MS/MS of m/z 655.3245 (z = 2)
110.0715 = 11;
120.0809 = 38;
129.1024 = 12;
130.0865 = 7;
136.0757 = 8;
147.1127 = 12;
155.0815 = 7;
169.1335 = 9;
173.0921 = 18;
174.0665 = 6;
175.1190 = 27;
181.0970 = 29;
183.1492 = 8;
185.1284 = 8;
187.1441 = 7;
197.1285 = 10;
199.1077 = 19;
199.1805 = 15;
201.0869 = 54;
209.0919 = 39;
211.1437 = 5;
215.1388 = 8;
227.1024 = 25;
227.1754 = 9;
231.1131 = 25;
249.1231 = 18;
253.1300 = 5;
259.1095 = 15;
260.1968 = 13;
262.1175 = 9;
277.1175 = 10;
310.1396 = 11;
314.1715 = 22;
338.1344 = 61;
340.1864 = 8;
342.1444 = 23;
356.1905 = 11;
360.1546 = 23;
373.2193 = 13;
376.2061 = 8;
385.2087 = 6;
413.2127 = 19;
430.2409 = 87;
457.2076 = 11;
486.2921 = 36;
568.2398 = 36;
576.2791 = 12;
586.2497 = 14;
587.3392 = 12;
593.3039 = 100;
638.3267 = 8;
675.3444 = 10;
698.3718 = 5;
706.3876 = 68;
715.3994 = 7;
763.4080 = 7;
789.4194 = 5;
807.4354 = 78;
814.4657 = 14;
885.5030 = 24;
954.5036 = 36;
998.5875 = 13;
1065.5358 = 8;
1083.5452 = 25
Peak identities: 593.3039 -> y5, 430.2409 -> y4, 807.4354 -> y7, 706.3876 -> y6, 338.1344 -> b3-H2O, 209.0919 -> b2-H2O, 120.0809 -> immonium F, 954.5036 -> y8, 175.1190 -> y1, 1083.5452 -> y9, 231.1131 -> int FT-H2O, 227.1024 -> b2, 199.1077 -> a2, 413.2127 -> y4-NH3, 249.1231 -> int FT, 259.1095 -> int EF-H2O, 586.2497 -> b5-H2O, 373.2193 -> y3, 576.2791 -> y5-NH3, 356.1905 -> y3-NH3, 197.1285 -> int TL-H2O, 277.1175 -> int EF, 1065.5358 -> y9-H2O, 136.0757 -> immonium Y, 215.1388 -> int TL, 155.0815 -> int GP, 187.1441 -> int TL-CO, 789.4194 -> y7-H2O
Interpretation: EPEFTLYGPTR (0.99)
Formula: C60H88N14O19 | Backbone bonds with an ion: 8 of 10 | Neutral mass: 1308.634 Da | Order not fixed by the main ion series: E1-P2, P9-T10

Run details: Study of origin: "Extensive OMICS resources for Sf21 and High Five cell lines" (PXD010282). The study covers Spodoptera frugiperda and Trichoplusia ni. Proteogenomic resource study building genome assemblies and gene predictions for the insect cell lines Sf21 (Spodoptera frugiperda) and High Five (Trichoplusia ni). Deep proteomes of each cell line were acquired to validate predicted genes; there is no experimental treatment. Conditions of this sample: strain: Sf21; material: cells; extract: tryptic peptides, high pH reversed-phase prefractionated; method: MaxQuant Andromeda peak list, HCD FTMS. The enzyme used for digestion was trypsin. Multiply charged fragments may be listed at their singly charged m/z, since the data were charge-deconvoluted.